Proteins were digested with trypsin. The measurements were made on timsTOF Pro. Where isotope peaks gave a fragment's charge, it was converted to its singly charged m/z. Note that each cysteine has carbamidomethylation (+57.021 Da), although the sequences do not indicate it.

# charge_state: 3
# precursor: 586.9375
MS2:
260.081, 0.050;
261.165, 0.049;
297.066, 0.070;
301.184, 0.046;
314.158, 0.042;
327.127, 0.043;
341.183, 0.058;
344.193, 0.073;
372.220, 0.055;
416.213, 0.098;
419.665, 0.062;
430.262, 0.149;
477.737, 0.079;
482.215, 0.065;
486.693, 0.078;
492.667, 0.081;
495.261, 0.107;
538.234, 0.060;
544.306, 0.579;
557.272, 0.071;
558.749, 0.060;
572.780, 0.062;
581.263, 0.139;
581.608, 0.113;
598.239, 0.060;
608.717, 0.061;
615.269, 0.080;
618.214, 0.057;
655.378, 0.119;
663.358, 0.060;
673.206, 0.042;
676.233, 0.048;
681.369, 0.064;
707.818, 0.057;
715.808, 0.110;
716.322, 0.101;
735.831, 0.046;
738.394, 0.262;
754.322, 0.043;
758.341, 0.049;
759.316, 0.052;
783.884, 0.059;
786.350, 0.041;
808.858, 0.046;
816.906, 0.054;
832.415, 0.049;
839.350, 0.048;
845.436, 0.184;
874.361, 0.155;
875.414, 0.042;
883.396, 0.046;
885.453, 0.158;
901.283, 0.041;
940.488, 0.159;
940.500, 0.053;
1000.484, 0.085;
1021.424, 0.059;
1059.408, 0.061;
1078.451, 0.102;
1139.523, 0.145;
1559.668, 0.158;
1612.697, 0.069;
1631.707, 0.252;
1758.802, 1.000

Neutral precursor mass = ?
The calculation (m/z − 1.00728) × 3 returns 1757.791 Da.

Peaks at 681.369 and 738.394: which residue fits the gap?
Gap 57.025: glycine (G), residue mass 57.021.

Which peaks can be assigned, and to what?
- y6, 544.31
- y7, 681.37
- y7^2, 341.18
- y8, 738.39
- y9, 885.45
- y10, 1000.48
- y12^2, 572.78
- y16^2, 715.81
- y17, 1559.67
- b7, 615.27
- b9, 759.32
- b10, 874.36
- b11, 1021.42
- b12, 1078.45
- b18, 1612.70
- y7-H2O, 663.36
- b7-NH3, 598.24
- a3, 301.18
- precursor-NH3^3, 581.26
- precursor, 1758.80

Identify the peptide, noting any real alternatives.
KAEGGGDSGDFGHPVSGGK
Reliability: 99%

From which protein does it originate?
Uncharacterized protein (Svip, Q3TYK1), residues 107 to 125.

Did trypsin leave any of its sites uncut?
Total missed: 1 (after K1).

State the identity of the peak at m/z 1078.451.
m/z 1078.451 represents b12, namely the first 12 residues (KAEGGGDSGDFG), charge 1+.

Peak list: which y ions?
y6, y7, y8, y9, y10, y12, y16 and y17.